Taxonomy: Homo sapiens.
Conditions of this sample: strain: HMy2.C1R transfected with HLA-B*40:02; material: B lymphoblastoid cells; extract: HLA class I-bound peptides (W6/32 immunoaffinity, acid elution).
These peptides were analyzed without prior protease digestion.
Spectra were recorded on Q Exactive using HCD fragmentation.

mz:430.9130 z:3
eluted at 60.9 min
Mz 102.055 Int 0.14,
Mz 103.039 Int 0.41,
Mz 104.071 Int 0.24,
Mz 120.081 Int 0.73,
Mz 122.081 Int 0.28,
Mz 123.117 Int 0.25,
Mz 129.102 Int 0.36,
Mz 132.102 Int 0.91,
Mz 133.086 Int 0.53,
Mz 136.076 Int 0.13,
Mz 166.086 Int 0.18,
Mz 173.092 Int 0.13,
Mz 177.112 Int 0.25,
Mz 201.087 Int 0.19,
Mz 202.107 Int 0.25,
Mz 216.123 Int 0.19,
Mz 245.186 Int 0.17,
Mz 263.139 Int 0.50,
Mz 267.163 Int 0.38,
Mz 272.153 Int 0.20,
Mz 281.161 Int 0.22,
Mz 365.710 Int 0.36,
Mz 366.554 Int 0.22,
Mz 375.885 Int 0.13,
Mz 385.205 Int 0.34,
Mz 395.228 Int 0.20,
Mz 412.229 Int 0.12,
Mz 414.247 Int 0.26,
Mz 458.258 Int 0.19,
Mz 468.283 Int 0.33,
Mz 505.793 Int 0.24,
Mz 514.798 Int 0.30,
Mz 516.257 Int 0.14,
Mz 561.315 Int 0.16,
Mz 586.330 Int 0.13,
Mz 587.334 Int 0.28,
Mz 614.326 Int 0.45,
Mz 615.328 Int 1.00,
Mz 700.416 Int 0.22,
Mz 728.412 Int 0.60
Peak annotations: 102.055 (immonium E), 120.081 (immonium F), 166.086 (y1), 263.139 (y2), 272.153 (b4-H2O^2), 281.161 (b4^2), 365.710 (y6^2), 385.205 (b6-H2O^2), 414.247 (b3), 458.258 (b7^2), 468.283 (internal-PEKI), 505.793 (b8-H2O^2), 514.798 (b8^2), 561.315 (b4)
ID: REKFPEKIPF (99%)
PTMs: none; Monoisotopic mass: 1289.7132 Da; Precursor error: +3.1 ppm; Share of listed intensity explained: 34%; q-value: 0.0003; Organism: Homo sapiens; Measured neutral mass: 1289.717 Da; Residues whose order the peaks leave open: R1-K3, P5-K7